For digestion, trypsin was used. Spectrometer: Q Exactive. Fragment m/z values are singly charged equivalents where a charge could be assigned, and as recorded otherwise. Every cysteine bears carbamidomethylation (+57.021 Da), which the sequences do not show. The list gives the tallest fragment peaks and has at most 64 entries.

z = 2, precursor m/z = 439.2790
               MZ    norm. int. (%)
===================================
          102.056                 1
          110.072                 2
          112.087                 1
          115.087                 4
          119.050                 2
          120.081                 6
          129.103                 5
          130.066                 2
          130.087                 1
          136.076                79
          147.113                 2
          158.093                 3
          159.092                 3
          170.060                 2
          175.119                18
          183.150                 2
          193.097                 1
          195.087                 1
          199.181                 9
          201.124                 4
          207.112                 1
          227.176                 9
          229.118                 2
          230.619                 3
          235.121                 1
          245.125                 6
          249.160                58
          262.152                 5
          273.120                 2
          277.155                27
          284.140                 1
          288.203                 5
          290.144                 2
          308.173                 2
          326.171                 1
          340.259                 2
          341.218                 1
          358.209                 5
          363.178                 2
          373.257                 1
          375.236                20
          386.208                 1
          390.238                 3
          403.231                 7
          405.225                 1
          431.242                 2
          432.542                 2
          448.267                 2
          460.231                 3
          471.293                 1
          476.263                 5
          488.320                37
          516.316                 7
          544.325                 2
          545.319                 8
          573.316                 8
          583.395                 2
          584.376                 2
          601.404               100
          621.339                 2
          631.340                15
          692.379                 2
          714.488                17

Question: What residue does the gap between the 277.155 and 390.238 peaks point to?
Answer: The step is 113.083; leucine or isoleucine (L/I) has residue mass 113.084 and matches it.

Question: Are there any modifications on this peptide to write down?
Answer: No reportable modification.

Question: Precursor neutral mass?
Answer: 876.543 Da [(m/z − 1.00728) × 2].

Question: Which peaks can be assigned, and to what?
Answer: 601.404 is y5+; 136.076 is immonium Y; 249.160 is a2+; 488.320 is y4+; 277.155 is b2+; 375.236 is y3+; 175.119 is y1+; 714.488 is y6+; 227.176 is internal-LL; 199.181 is internal-LL-CO; 245.125 is y2-NH3+; 262.152 is y2+; 358.209 is y3-NH3+; 201.124 is internal-IS; 158.093 is y1-NH3+; 390.238 is b3+; 340.259 is internal-LLL; 584.376 is y5-NH3+; 583.395 is y5-H2O+; 112.087 is immonium R-NH3; 471.293 is y4-NH3+

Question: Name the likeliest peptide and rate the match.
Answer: YLLLISR 99%